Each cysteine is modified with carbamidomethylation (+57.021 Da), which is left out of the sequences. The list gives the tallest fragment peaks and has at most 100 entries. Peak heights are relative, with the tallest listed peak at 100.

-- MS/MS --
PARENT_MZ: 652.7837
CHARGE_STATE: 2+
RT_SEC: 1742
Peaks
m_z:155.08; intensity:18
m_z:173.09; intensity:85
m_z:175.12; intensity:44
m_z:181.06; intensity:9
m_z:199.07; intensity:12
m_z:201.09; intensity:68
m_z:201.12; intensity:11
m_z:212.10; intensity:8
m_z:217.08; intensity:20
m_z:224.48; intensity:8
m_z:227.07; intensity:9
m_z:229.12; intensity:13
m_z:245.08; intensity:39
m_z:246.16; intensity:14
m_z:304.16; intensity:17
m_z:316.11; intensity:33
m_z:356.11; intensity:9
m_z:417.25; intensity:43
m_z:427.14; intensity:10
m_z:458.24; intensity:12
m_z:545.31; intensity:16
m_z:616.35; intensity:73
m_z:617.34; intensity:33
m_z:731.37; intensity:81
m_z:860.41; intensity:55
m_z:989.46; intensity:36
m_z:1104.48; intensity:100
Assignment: AEDEEDAQIER
Confidence: 99%
Next best: none found
Chemical formula: C51H81N15O25 | Calculated mass: 1303.5528 Da | Backbone bonds with an ion: 9 of 10 | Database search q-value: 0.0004 | Neutral mass: 1303.553 Da | Residues the ladder does not order: A1-E2
Fragment assignments: 1104.48 y9; 173.09 a2; 731.37 y6; 616.35 y5; 201.09 b2; 860.41 y7; 175.12 y1; 417.25 y3; 245.08 internal-ED; 989.46 y8; 316.11 b3; 217.08 internal-ED-CO; 304.16 y2; 545.31 y4; 427.14 b4-H2O; 227.07 internal-ED-H2O

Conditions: The proteins had been digested by trypsin. Run on Q Exactive.